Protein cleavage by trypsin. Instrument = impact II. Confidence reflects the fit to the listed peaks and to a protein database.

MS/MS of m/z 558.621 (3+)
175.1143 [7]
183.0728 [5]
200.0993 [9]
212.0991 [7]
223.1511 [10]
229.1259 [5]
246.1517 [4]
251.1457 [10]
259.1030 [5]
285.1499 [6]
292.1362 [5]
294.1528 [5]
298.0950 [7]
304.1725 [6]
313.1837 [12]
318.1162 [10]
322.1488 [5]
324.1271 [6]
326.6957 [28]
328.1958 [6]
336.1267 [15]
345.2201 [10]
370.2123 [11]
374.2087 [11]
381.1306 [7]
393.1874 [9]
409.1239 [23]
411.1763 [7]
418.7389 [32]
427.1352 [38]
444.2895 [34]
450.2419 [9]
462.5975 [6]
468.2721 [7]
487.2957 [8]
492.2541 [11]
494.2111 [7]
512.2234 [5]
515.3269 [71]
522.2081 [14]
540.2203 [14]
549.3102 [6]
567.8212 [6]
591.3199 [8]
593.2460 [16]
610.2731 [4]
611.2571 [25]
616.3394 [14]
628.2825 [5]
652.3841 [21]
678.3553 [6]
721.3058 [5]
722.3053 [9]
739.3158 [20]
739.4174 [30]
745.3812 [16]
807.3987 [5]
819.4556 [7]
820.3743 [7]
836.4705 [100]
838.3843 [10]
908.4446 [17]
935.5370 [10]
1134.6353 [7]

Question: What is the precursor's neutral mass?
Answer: It comes to 1672.841 Da, via (m/z − 1.00728) × 3.

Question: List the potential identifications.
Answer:
- EC(+57.02)HLAQVPSHAVVAR: 99%

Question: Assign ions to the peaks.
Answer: 229.1259 (y2-NH3), 246.1517 (y2), 298.0950 (int. C(+57.02)H), 313.1837 (int. LAQ), 322.1488 (int. PSH), 326.6957 (y6²⁺), 328.1958 (y3-NH3), 345.2201 (y3), 370.2123 (y7²⁺), 393.1874 (int. PSHA), 409.1239 (b3-H2O), 411.1763 (b7-NH3²⁺), 418.7389 (y8²⁺), 427.1352 (b3), 444.2895 (y4), 450.2419 (int. HLAQ), 468.2721 (y9²⁺), 492.2541 (int. PSHAV), 512.2234 (a4), 515.3269 (y5), 522.2081 (b4-H2O), 540.2203 (b4), 567.8212 (y11²⁺), 591.3199 (int. PSHAVV), 593.2460 (b5-H2O), 611.2571 (b5), 652.3841 (y6), 721.3058 (b6-H2O), 739.3158 (b6), 739.4174 (y7), 820.3743 (b7-H2O), 836.4705 (y8), 838.3843 (b7), 935.5370 (y9), 1134.6353 (y11)

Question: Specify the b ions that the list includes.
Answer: b3, b4, b5, b6 and b7.